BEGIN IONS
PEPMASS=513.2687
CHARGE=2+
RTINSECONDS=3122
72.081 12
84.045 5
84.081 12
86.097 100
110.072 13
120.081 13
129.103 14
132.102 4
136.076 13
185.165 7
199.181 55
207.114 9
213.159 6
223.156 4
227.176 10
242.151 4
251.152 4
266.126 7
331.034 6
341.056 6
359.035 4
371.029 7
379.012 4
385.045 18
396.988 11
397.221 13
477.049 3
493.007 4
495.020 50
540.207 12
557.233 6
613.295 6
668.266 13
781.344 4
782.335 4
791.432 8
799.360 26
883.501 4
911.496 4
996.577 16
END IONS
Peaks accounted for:
y1+ +L: 132.102
y3+ +HQ: 397.221
y5+ +SE: 613.295
y7+ +GE: 799.360
b2+ +LL: 227.176
y2-H2O+: 242.151
y7-H2O+: 781.344
y7-NH3+: 782.335
a2+: 199.181
int HQ: 266.126
E-H2O immonium: 84.045
L/I immonium: 86.097
H immonium: 110.072
Top hit: LLGESEHQL - 95%
Molecular formula: C44H72N12O16
Mass error: +3.8 ppm
Bonds covered: 4 of 8
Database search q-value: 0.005
Protein: Serologically defined colon cancer antigen 8 (SDCCAG8, Q86SQ7)
Precursor neutral mass: 1024.523 Da

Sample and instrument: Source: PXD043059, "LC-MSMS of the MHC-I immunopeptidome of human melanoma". The sample analysed here came from Homo sapiens. A protease was not used on the sample before the peptides were measured. MS used: orbitrap.